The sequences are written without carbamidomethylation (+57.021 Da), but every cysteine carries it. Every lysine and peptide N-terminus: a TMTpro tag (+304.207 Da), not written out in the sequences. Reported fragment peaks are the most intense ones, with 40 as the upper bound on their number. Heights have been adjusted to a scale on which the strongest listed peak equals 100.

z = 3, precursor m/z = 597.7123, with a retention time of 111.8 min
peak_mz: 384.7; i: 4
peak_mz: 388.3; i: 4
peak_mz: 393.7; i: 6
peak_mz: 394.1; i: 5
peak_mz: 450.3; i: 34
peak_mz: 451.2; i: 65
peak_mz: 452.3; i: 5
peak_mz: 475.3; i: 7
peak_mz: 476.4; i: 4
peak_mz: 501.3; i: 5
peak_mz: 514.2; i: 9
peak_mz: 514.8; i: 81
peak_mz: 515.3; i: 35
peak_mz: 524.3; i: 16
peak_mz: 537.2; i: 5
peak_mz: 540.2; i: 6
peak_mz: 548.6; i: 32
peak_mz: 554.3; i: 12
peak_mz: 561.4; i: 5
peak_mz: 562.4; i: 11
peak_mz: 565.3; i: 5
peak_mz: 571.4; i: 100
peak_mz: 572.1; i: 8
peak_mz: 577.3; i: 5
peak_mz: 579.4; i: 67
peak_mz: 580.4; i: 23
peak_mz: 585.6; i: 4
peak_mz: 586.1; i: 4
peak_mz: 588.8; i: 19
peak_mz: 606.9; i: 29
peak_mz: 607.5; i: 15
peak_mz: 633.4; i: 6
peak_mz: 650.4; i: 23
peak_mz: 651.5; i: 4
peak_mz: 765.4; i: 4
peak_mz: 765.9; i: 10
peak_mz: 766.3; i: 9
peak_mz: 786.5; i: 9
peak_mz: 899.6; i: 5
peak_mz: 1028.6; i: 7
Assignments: 384.7 b5-H2O++, 393.7 b5++, 450.3 b6++, 451.2 y1, 452.3 y1 iso1, 475.3 b2, 514.8 b7++, 554.3 b3-H2O, 561.4 y2-H2O, 562.4 y2-NH3 or b8-H2O++, 571.4 b8++, 579.4 y2, 580.4 y2 iso1, 606.9 b9++, 633.4 y3-NH3, 650.4 y3, 651.5 y3 iso1, 786.5 b5, 899.6 b6, 1028.6 b7
Putative peptide: AVPTILELAQK, almost certain, 99%
Formula: C70[13C]14H145N15[15N]4O22; Error: -0.7 ppm; Explained intensity: 71%; From protein: Alkaline phosphatase (KY5_4199c, A0A291QCJ4); Species: Streptomyces formicae; Precursor neutral mass: 1790.115 Da

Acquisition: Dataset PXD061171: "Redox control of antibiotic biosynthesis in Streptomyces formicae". The sample comes from Streptomyces formicae. Conditions of this sample: material: whole-cell biomass; medium: SFM agar; time: 5 days growth. Digestion was done with trypsin. The spectra come from Orbitrap Eclipse, and fragmentation was by CID. The fragment scans are low resolution (about ±0.5 m/z).